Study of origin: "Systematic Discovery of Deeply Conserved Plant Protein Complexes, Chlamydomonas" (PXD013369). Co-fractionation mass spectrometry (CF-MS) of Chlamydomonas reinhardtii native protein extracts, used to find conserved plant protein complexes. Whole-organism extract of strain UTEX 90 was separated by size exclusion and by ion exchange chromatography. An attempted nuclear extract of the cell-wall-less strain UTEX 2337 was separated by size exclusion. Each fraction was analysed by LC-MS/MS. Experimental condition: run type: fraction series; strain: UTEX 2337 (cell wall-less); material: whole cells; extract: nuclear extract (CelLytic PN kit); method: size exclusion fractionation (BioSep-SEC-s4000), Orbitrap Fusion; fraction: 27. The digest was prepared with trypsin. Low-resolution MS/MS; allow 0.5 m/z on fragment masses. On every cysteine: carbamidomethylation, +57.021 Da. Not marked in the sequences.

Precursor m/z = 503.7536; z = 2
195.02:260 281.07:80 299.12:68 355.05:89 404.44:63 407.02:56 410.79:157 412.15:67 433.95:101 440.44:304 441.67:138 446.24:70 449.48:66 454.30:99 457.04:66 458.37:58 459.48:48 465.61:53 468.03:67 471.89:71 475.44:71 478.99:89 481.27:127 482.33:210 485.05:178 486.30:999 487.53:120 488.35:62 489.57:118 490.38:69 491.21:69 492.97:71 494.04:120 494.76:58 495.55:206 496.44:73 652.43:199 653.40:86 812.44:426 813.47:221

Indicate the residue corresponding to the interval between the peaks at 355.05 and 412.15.
Spacing 57.10 -> glycine (G), residue mass 57.02.

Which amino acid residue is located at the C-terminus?
The residue is arginine (R).

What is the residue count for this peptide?
9 amino acid residues.

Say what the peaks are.
482.33 (y(4)); 652.43 (y(6) +GI); 812.44 (y(7) +C); 475.44 (y(8)^2+ +H); 195.02 (b(2) +GH); 355.05 (b(3) +C); 412.15 (b(4) +G); 494.76 (p-H2O^2+); 495.55 (p-NH3^2+); 653.40 (y(6) isotope); 813.47 (y(7) isotope)

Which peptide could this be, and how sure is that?
GHCGIAHVR, 99%

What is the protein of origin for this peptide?
amidophosphoribosyltransferase (CHLRE_05g234638v5, A0A2K3DSL4), residues 146 to 154.

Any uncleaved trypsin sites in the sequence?
The peptide contains none.

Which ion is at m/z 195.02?
mz=195.02; ion=b(2); description=the first 2 residues (GH), charge 1+

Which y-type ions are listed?
y4, y6, y7 and y8.